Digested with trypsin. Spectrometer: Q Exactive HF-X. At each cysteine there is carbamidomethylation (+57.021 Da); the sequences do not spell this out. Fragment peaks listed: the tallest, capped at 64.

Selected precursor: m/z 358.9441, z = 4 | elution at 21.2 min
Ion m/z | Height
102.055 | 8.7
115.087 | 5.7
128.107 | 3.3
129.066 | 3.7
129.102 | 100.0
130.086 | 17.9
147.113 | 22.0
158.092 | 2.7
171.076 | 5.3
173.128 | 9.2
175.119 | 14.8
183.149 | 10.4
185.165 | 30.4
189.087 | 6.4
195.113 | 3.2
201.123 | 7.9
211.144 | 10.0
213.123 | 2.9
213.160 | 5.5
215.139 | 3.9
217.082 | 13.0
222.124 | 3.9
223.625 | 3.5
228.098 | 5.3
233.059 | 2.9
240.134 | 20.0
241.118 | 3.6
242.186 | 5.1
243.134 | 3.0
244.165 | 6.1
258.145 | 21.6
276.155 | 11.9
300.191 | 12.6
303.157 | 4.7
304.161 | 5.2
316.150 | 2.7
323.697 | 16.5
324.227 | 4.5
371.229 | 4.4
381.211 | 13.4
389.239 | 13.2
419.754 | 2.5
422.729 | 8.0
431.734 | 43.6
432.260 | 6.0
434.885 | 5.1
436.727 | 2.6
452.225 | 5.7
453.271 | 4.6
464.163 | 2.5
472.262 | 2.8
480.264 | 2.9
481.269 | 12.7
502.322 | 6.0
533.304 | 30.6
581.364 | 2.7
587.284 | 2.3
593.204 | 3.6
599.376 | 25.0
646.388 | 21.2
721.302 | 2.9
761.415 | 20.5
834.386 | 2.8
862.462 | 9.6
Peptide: ELYLEDAPLELK (fairly confident, 90%)
Mods: none
Chemical formula: C66H105N13O22
Monoisotopic mass: 1431.7497 Da
Precursor neutral mass: 1431.747 Da
Order taken from the database: E1-L2, Y3-A7, E10-L11
Fragment assignments:
y1	147.113
y3	389.239
y4	502.322
y5	599.376
y5 2+	300.191
b2	243.134
b7	834.386
y1-H2O	129.102
y1-NH3	130.086
y2-H2O	242.186
y3-H2O	371.229
y5-H2O	581.364
a1	102.055
a2	215.139